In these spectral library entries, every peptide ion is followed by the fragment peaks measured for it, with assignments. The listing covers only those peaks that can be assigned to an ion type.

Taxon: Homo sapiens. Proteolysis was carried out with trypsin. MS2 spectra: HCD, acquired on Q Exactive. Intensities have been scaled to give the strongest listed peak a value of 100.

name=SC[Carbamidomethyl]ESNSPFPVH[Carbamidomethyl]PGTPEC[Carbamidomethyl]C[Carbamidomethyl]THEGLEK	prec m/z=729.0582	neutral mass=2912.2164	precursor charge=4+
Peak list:
110.071|19 = immonium H
120.081|44 = immonium F
129.102|47 = y1-H2O
130.086|20 = y1-NH3
133.043|14 = immonium C(cam)
147.113|28 = y1
185.092|13 = int. SP
199.071|26 = int. ES-H2O
202.082|42 = int. SN
217.082|13 = int. ES
217.133|52 = int. PF-CO
220.075|26 = a2
245.128|25 = int. PF
248.069|100 = b2
289.114|12 = int. SNS
290.081|14 = int. C[Carbamidomethyl]E
377.112|36 = b3
391.208|30 = int. PVH[Carbamidomethyl]
446.262|16 = y4
575.302|12 = y5
635.329|23 = int. PFPVH[Carbamidomethyl]
668.966|36 = y17+++
680.283|23 = y11++
712.360|12 = y6
717.990|14 = y18+++
718.320|21 = y18+++ M+1
750.339|32 = y19+++
779.349|18 = y20+++
807.846|40 = y14++
895.879|13 = y15-H2O++
904.883|16 = y15++
1002.948|82 = y17++
1076.482|23 = y18++
1125.007|51 = y19++
1359.569|14 = y11
1614.686|31 = y14
$$$$
Estimated confidence: 90%